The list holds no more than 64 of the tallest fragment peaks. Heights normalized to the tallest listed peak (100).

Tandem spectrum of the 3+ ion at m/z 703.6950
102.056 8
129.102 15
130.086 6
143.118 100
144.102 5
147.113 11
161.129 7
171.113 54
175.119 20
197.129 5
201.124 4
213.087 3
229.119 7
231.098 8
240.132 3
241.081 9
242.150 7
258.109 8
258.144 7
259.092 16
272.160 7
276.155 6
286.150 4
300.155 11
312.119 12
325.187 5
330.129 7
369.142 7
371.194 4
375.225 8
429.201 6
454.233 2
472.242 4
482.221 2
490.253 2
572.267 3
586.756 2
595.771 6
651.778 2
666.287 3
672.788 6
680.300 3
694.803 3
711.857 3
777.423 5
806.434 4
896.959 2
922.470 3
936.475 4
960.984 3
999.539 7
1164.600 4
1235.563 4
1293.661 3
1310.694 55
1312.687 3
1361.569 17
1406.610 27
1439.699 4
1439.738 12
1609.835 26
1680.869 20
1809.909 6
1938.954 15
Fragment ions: 147.113 y(1) +K, 276.155 y(2) +E, 375.225 y(3) +V, 490.253 y(4) +D, 999.539 y(8), 1310.694 y(11) +PVD, 1439.738 y(12) +E, 1609.835 y(14) +GI, 1680.869 y(15) +A, 1809.909 y(16) +E, 1938.954 y(17) +E, 171.113 b(2) +AV, 300.155 b(3) +E, 429.201 b(4) +E, 129.102 y(1)-H2O, 130.086 y(1)-NH3, 258.144 y(2)-H2O, 472.242 y(4)-H2O, 1293.661 y(11)-NH3, 711.857 y(12)-NH3^2+, 896.959 y(16)-NH3^2+, 960.984 y(17)-H2O^2+, 482.221 b(5)-H2O, 143.118 a(2), 272.160 a(3), 197.129 int PV, 201.124 int VE-CO, 229.119 int VE, 231.098 int EE-CO, 241.081 int EE-H2O, 242.150 int AGI, 258.109 int EAG, 259.092 int EE, 312.119 int EEA-H2O, 330.129 int EEA, 371.194 int EAGI, 102.056 imm. E
Shortlist:
1. AVEEAGIEPVDRPE[+14.0157]IDVEK [possible, 55%]
2. AVEEAGIEPVDR[+14.0157]PEIDVEK [unlikely, 30%]
The site of the modification is ambiguous.
Protein: Trigger factor (tig, P80698); Organism: Bacillus subtilis; Precursor neutral mass: 2108.063 Da

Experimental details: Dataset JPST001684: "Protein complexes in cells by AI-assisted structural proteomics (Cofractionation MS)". Sample source (organism): Bacillus subtilis subsp. subtilis str. 168. Sample details: strain: 168. Digestion was done with trypsin. Acquisition was done on Q Exactive.